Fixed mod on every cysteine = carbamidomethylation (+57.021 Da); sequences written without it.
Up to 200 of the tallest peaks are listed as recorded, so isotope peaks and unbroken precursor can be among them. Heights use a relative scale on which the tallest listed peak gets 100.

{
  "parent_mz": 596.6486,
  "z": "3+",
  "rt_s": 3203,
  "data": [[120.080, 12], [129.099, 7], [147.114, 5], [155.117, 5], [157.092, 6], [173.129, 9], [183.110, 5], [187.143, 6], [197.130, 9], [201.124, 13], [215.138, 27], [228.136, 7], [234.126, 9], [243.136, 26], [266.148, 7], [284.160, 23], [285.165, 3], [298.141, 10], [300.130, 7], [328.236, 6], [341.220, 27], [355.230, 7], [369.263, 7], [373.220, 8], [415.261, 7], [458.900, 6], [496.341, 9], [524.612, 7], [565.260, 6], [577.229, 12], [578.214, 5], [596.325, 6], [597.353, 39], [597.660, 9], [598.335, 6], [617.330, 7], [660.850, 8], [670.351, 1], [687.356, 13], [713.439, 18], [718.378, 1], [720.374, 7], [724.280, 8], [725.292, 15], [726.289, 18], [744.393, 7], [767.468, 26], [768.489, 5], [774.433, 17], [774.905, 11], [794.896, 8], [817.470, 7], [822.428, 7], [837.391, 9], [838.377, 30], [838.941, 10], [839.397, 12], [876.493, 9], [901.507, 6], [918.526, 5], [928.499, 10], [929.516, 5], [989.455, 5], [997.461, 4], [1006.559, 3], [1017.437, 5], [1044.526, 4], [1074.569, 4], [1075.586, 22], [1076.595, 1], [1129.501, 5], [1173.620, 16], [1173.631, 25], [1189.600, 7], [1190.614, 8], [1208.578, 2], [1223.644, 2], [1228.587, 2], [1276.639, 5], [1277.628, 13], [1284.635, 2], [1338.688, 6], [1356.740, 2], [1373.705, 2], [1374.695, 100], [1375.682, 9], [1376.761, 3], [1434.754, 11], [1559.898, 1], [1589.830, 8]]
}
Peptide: LSTLPSDFCGLTHLVK
Posterior probability: 90%
Monoisotopic mass: 1786.9288 Da
Matched intensity: 15%
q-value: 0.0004
Neutral mass: 1786.924 Da
Residues the ladder does not order: L1-S2, T3-L4, F8-C9, G10-V15
Peak annotations:
- y7, 767.468
- b3-H2O, 284.160
- b2, 201.124
- y12++, 687.356
- imm. F, 120.080
- a2, 173.129
- b4, 415.261
- y10, 1189.600
- y1, 147.114
- y11, 1276.639
- b2-H2O, 183.110
- y9, 1074.569
- b3-H2O isotope, 285.165
- y12, 1373.705

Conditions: For digestion, trypsin was used.